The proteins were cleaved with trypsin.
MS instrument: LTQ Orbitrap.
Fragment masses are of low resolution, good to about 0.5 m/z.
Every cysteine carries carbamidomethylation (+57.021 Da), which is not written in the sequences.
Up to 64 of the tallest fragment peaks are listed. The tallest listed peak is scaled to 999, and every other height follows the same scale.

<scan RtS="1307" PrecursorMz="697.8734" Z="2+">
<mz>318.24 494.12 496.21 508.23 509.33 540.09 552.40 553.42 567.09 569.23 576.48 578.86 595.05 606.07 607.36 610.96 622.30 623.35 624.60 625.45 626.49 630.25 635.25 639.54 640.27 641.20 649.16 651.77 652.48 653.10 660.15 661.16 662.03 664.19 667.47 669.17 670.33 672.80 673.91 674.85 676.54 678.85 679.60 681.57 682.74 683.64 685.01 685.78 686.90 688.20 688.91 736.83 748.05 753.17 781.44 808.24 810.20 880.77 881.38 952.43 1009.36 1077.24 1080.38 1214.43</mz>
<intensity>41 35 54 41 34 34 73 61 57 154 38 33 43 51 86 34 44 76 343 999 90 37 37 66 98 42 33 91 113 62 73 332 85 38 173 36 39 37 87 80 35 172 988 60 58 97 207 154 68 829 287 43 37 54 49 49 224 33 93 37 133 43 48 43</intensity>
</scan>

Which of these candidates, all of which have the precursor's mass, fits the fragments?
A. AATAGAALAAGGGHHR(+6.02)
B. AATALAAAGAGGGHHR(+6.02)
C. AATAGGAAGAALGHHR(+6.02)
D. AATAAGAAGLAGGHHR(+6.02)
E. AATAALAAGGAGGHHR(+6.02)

AATAAGAAGLAGGHHR(+6.02), candidate D. Ion types: b and y; matched: 11 for A, 10 for B, 9 for C, 15 for D and 12 for E.

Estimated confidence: 99%
Identified fragments: 318.24 y2, 494.12 y4-H2O, 496.21 b7-H2O, 569.23 y5, 622.30 y6-H2O, 640.27 y6, 641.20 y6 isotope, 688.91 precursor-H2O++, 881.38 y9, 952.43 y10, 1009.36 y11, 1214.43 b15